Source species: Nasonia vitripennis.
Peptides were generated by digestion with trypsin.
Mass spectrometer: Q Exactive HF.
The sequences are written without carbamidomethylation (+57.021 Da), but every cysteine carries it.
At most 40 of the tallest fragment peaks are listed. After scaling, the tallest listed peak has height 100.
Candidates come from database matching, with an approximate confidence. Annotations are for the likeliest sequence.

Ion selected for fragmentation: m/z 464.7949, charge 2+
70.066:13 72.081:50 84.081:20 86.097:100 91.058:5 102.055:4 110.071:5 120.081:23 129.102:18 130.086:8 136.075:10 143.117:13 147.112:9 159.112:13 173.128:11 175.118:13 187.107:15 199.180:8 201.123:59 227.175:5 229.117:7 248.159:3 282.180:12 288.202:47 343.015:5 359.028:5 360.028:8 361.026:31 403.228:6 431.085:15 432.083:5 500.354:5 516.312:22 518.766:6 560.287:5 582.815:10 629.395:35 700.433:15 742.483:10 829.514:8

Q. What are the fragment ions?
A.
mz,ion
72.081,imm. V
86.097,imm. L/I
159.112,a2
173.128,int. SI-CO
175.118,y1
187.107,b2
199.180,int. IL-CO
201.123,int. SI
227.175,int. IL
229.117,int. LD
282.180,b3-H2O
288.202,y2
403.228,y3
516.312,y4
629.395,y5
742.483,y6
829.514,y7

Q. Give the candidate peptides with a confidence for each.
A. VSILLDIR, probability 99%

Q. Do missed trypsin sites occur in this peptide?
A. Zero.

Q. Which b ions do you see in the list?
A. b2.

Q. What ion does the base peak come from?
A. m/z 86.097 is labelled imm. L/I, which refers to the immonium ion of leucine or isoleucine.

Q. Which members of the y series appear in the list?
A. y1, y2, y3, y4, y5, y6 and y7.